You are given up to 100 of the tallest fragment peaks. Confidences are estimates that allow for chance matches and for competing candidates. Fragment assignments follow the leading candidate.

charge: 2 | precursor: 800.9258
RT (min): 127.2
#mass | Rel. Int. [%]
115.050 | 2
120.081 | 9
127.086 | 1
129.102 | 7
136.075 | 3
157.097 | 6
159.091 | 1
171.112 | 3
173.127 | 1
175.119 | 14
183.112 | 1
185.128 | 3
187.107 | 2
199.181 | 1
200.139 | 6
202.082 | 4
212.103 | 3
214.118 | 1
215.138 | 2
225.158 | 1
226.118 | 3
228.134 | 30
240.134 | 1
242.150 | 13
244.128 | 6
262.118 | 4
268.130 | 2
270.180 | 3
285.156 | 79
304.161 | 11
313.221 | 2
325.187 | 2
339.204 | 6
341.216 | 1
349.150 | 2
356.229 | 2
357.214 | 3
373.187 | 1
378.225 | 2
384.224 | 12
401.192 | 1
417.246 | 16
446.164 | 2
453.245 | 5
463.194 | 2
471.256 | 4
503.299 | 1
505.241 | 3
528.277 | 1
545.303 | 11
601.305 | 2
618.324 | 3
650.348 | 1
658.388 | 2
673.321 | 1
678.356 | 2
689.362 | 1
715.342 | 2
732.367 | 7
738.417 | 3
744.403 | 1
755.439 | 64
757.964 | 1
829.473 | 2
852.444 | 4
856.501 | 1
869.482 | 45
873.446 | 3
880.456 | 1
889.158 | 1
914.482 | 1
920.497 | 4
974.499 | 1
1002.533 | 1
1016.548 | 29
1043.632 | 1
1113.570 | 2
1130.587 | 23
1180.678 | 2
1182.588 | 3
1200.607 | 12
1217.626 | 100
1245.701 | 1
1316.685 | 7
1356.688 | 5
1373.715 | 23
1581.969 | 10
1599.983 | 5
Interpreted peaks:
175.12  y1
304.16  y2
417.25  y3
545.30  y4
658.39  y5
755.44  y6
869.48  y7
1016.55  y8
1130.59  y9
1217.63  y10
1316.69  y11
1373.72  y12
115.05  b1
228.13  b2
285.16  b3
384.22  b4
471.26  b5
732.37  b7
528.28  y4-NH3
738.42  y6-NH3
1113.57  y9-NH3
1200.61  y10-NH3
1356.69  y12-NH3
678.36  y12-H2O 2+
453.25  b5-H2O
715.34  b7-NH3
200.14  a2
356.23  a4
129.10  internal GV-CO
157.10  internal GV
171.11  internal IG
187.11  internal VS
202.08  internal SN
212.10  internal NP
226.12  internal GVS-H2O
242.15  internal LQ
244.13  internal GVS
262.12  internal NF
270.18  internal IGV
325.19  internal NPL
339.20  internal PLQ
349.15  internal SNF
357.21  internal IGVS
463.19  internal SNFN
120.08  F immonium
Rank 1: [Carbamyl]-AIGVSNFNPLQIER (85%)
Elemental formula: C70H113N21O22 | Calculated monoisotopic mass: 1599.8369 Da | Matched intensity: 87% | Cleavages seen: 13 of 13 | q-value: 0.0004

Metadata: The sample originates from Rattus norvegicus. The sample was digested using trypsin. Recorded on Q Exactive.